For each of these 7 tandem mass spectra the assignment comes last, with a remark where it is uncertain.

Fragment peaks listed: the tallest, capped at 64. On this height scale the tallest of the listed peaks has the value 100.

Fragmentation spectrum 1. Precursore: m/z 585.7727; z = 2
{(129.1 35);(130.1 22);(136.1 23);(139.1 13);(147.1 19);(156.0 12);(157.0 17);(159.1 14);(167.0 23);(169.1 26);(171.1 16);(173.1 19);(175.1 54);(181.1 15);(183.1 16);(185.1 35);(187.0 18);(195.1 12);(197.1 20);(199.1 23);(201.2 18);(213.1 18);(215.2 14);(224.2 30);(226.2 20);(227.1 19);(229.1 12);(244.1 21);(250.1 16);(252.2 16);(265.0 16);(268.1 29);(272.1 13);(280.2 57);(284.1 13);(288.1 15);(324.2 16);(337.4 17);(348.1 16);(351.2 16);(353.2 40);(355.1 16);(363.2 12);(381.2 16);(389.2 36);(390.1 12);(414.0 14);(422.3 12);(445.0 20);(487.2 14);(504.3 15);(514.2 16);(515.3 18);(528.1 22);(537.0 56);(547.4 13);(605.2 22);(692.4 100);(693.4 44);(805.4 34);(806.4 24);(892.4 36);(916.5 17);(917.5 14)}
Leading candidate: S[+79.9663]PTLSTDTLR - favoured; else SPT[+79.9663]LSTDTLR - outside chance
Positional isomers that this scan does not fully resolve.
Peak annotations, assuming the first: 167.0 is b2-98; 175.1 is y1; 265.0 is b2; 268.1 is b3-98; 288.1 is y2; 348.1 is b3-18; 381.2 is b4-98; 389.2 is y3; 390.1 is y3 iso1; 487.2 is y4-17; 504.3 is y4; 537.0 is p-98^2; 605.2 is y5; 692.4 is y6; 693.4 is y6 iso1; 805.4 is y7

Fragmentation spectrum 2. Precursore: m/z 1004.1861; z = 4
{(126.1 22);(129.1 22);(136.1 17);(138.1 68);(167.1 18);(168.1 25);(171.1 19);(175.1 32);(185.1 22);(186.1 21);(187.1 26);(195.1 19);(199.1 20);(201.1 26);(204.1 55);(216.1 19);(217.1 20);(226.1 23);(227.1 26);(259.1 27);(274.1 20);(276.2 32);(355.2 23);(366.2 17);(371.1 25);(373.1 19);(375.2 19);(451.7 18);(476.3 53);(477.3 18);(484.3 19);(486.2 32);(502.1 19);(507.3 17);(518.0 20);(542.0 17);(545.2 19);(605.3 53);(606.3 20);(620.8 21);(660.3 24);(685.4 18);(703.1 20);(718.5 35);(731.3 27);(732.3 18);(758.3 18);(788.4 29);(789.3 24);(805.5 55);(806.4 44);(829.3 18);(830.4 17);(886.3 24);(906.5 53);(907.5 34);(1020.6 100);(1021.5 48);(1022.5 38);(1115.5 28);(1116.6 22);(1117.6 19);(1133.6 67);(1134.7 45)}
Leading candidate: no confident match

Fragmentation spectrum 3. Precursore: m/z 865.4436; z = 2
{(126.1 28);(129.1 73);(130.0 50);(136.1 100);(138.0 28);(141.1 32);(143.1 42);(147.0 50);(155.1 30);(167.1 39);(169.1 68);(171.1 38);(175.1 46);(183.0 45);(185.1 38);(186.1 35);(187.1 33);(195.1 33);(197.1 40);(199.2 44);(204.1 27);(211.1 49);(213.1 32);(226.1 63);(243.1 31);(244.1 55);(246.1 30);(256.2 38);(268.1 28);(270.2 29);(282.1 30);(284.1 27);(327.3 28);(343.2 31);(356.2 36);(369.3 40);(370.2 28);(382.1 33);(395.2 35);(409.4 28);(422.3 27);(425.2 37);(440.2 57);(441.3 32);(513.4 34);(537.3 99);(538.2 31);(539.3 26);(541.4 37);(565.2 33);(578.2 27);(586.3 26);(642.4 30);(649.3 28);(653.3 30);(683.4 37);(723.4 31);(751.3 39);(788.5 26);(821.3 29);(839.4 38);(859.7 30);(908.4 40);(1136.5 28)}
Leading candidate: LPAGSSELALSS[+79.9663]PPPVK - favoured; else LPAGSSELALS[+79.9663]SPPPVK - outside chance
Positional isomers that this scan does not fully resolve.
Peak annotations, assuming the first: 129.1 is y1-18; 147.0 is y1; 183.0 is a2; 211.1 is b2; 246.1 is y2; 282.1 is b3; 343.2 is y3; 422.3 is y4-18; 440.2 is y4; 513.4 is b6; 537.3 is y5; 538.2 is y5 iso1; 642.4 is b7

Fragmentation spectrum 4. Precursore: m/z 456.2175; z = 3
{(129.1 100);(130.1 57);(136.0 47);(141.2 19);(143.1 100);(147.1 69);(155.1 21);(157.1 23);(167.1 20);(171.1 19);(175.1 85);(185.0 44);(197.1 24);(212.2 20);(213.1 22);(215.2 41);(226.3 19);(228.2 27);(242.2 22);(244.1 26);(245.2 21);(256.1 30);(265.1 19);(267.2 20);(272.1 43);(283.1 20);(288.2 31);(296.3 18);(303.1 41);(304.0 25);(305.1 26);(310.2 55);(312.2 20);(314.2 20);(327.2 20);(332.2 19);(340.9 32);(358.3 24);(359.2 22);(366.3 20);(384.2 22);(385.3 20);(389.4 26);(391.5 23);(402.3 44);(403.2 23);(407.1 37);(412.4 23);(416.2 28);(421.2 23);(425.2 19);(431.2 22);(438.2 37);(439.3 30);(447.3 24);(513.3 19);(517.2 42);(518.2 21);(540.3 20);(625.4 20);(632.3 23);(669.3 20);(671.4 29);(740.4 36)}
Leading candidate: SGVKVS[+79.9663]PDDVQR - probable
Peak annotations: 157.1 is y1-18; 175.1 is y1; 244.1 is b3; 303.1 is y2; 384.2 is y3-18; 402.3 is y3; 517.2 is y4; 540.3 is b6-98; 632.3 is y5

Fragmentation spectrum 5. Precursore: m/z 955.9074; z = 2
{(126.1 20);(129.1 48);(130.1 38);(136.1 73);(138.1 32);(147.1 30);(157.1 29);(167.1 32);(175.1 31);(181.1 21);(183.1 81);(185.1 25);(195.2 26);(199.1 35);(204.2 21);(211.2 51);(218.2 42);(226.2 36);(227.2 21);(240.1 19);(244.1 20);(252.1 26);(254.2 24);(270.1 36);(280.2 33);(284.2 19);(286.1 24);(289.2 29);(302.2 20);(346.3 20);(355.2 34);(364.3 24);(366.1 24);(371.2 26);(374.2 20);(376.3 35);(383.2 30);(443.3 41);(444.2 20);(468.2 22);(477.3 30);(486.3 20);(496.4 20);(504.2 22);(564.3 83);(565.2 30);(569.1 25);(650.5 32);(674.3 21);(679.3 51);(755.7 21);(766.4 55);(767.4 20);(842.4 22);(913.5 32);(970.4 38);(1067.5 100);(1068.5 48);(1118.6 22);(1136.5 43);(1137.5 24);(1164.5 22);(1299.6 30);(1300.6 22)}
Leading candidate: ESSPLYS[+79.9663]PGFSDSTSAAK - uncertain; else ESS[+79.9663]PLYSPGFSDSTSAAK - outside chance; else ES[+79.9663]SPLYSPGFSDSTSAAK - outside chance
Positional isomers that this scan does not fully resolve.
Peak annotations, assuming the first: 129.1 is y1-18; 136.1 is imm. Y; 147.1 is y1; 199.1 is b2-18; 218.2 is y2; 286.1 is b3-18; 289.2 is y3; 376.3 is y4; 383.2 is b4-18; 477.3 is y5; 486.3 is a5; 496.4 is b5-18; 564.3 is y6; 565.2 is y6 iso1; 650.5 is y13-98^2; 679.3 is y7; 755.7 is y15-98^2 or y14^2; 766.4 is y8; 767.4 is y8 iso1; 842.4 is y17-98^2; 913.5 is y9; 970.4 is y10; 1067.5 is y11; 1068.5 is y11 iso1; 1136.5 is y12-98; 1137.5 is y12-98 iso1; 1299.6 is y13-98; 1300.6 is y13-98 iso1

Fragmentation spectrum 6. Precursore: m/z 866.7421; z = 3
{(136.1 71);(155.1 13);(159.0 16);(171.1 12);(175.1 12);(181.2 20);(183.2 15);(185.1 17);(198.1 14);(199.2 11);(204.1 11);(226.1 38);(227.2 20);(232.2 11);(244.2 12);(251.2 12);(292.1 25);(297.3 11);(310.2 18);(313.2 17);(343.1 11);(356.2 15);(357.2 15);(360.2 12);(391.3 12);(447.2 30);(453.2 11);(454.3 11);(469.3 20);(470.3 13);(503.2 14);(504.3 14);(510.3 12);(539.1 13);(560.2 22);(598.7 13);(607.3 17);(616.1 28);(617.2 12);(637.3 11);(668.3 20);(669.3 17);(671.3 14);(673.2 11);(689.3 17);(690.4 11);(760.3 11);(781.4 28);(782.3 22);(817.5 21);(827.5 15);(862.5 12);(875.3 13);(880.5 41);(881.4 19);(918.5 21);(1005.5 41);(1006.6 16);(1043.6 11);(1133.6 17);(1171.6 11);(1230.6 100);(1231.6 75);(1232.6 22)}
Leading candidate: SAAT[+79.9663]PEELVYQVPQSTQELSGAGR - uncertain; else S[+79.9663]AATPEELVYQVPQSTQELSGAGR - uncertain
Positional isomers that this scan does not fully resolve.
Peak annotations, assuming the first: 136.1 is imm. Y; 159.0 is b2; 175.1 is y1; 232.2 is y2; 313.2 is b4-98; 360.2 is y4; 447.2 is y5; 503.2 is y10^2; 560.2 is y6; 616.1 is y12^2; 637.3 is b6; 668.3 is b7-98; 671.3 is y7-18; 689.3 is y7; 781.4 is b8-98; 817.5 is y8; 880.5 is b9-98; 881.4 is b9-98 iso1; 918.5 is y9; 1005.5 is y10; 1006.6 is y10 iso1; 1133.6 is y11; 1171.6 is b11-98 or y22-98^2; 1230.6 is y12; 1231.6 is y12 iso1

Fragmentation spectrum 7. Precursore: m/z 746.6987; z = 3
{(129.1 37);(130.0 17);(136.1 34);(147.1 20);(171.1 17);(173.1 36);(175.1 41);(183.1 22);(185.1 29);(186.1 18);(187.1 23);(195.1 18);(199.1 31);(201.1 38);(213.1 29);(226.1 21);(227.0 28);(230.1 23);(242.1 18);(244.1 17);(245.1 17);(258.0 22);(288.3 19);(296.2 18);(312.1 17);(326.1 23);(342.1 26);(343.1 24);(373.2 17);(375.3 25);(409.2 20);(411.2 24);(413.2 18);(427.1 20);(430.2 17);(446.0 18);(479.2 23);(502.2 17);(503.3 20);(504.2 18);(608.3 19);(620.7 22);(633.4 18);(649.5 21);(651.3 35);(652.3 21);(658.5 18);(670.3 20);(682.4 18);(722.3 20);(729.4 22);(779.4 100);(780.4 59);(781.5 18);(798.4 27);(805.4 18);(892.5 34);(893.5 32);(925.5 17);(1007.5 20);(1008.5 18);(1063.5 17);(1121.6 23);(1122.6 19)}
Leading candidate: QGLKS[+79.9663]PPESLNDLGAFESLR - probable; else QGLKSPPES[+79.9663]LNDLGAFESLR - outside chance
Positional isomers that this scan does not fully resolve.
Peak annotations, assuming the first: 175.1 is y1; 288.3 is y2; 375.3 is y3; 651.3 is y5; 722.3 is y6; 779.4 is y7; 780.4 is y7 iso1; 892.5 is y8; 1007.5 is y9; 1121.6 is y10; 1122.6 is y10 iso1

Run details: Species: Mus musculus. The peptides were measured on Orbitrap Fusion Lumos. Fragment tolerance: 0.5 m/z.